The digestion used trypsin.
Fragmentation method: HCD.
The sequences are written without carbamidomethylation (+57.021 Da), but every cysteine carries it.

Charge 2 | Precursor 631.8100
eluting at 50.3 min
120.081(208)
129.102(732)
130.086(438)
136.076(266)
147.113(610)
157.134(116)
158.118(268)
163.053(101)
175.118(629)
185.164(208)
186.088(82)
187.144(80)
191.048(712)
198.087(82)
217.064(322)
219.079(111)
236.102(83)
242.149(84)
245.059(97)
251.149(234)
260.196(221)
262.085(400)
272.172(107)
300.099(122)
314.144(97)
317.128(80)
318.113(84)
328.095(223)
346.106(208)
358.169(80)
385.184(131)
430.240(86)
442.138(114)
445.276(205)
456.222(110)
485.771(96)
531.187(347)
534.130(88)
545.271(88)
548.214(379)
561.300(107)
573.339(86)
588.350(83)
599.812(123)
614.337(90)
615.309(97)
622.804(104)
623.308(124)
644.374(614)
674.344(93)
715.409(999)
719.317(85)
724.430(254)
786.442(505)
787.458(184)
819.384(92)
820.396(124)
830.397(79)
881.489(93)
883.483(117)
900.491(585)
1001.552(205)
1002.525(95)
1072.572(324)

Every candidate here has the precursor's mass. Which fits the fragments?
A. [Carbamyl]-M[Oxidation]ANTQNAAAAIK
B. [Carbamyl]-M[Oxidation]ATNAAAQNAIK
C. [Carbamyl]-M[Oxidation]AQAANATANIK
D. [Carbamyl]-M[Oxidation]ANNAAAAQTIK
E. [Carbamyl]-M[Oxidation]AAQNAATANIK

[Carbamyl]-M[Oxidation]ATNAAAQNAIK, candidate B. Totals of matched b and y ions: 7 for A, 12 for B, 7 for C, 6 for D and 7 for E.

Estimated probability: 99%
Assignments: 129.102 y1-H2O+, 130.086 y1-NH3+, 147.113 y1+, 163.053 a1+, 186.088 internal NA, 191.048 b1+, 198.087 b2-CH4SO+, 260.196 y2+, 262.085 b2+, 314.144 internal AQN, 385.184 internal AAQN, 445.276 y4+, 531.187 b5-NH3+, 548.214 b5+, 573.339 y5+, 599.812 precursor-CH4SO++, 622.804 precursor-H2O++, 623.308 precursor-H2O++ isotope, 644.374 y6+, 715.409 y7+, 786.442 y8+, 900.491 y9+, 1072.572 y11+